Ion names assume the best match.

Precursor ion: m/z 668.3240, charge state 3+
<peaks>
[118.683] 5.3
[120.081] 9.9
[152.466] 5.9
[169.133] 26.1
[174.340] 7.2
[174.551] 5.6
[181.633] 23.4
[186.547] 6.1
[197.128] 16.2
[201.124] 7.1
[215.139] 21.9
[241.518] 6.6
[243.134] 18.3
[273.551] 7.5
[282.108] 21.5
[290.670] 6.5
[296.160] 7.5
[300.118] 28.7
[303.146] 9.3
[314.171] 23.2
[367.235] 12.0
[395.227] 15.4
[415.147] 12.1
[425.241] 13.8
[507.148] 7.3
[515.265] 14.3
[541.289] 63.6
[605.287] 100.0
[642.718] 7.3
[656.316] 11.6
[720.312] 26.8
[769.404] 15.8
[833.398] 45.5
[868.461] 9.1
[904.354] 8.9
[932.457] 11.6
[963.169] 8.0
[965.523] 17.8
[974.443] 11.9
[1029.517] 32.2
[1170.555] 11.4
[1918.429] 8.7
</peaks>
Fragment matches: 605.287 -> y4; 303.146 -> y4++; 720.312 -> y5; 833.398 -> y6; 932.457 -> y7; 1029.517 -> y8; 515.265 -> y8++; 243.134 -> b2; 314.171 -> b3; 974.443 -> b9; 1170.555 -> b11; 541.289 -> y4-CH4SO; 656.316 -> y5-CH4SO; 868.461 -> y7-CH4SO; 965.523 -> y8-CH4SO; 296.160 -> b3-H2O; 395.227 -> b4-H2O; 215.139 -> a2; 169.133 -> PV-CO internal; 197.128 -> PV internal; 282.108 -> DPS-H2O internal; 300.118 -> DPS internal; 415.147 -> DPSD internal; 425.241 -> DPVL internal; 120.081 -> Imm-F
Top hit: ELAVFDPSDPVLDPM(+15.99)WR - 90%
Modifications: oxidation on M15
Backbone bonds with an ion: 7 of 16
Organism: Arabidopsis thaliana
Measured neutral mass: 2001.950 Da
Cleavage: one end was not made by the enzyme
Residues the ladder does not order: E1-L2, V4-D9, P14-R17

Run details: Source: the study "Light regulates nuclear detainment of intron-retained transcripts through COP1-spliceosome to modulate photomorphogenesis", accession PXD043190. Species of origin: Arabidopsis thaliana. Sample details: genotype: DCS2 overexpression (YFP tag); treatment: immunoprecipitation bait DCS2 (YFP tag). Enzymatic digestion was performed using trypsin. MS2 spectra: HCD, acquired on Orbitrap Fusion.